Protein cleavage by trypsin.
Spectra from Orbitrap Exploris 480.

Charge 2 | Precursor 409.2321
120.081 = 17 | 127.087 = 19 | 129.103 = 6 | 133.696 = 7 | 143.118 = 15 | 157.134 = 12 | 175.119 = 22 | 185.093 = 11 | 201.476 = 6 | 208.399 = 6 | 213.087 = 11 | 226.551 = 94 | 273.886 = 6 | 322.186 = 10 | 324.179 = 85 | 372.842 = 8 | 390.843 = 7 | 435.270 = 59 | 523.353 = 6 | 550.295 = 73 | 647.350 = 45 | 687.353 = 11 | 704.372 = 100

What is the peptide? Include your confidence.
- LGPDIFR: 99%

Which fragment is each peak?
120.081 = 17 imm F | 127.087 = 19 unknown | 129.103 = 6 unknown | 133.696 = 7 unknown | 143.118 = 15 a2 | 157.134 = 12 unknown | 175.119 = 22 y1 | 185.093 = 11 internal PD-CO | 201.476 = 6 unknown | 208.399 = 6 unknown | 213.087 = 11 internal PD | 226.551 = 94 unknown | 273.886 = 6 unknown | 322.186 = 10 y2 | 324.179 = 85 y5 2+ | 372.842 = 8 unknown | 390.843 = 7 unknown | 435.270 = 59 y3 | 523.353 = 6 unknown | 550.295 = 73 y4 | 647.350 = 45 y5 | 687.353 = 11 y6-NH3 | 704.372 = 100 y6

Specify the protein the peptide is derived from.
Enoyl reductase (ER) domain-containing protein (FOMPIDRAFT_1147349, S8FD22, Fomitopsis schrenkii), residues 121 to 127; number of other genes with the same peptide: 1.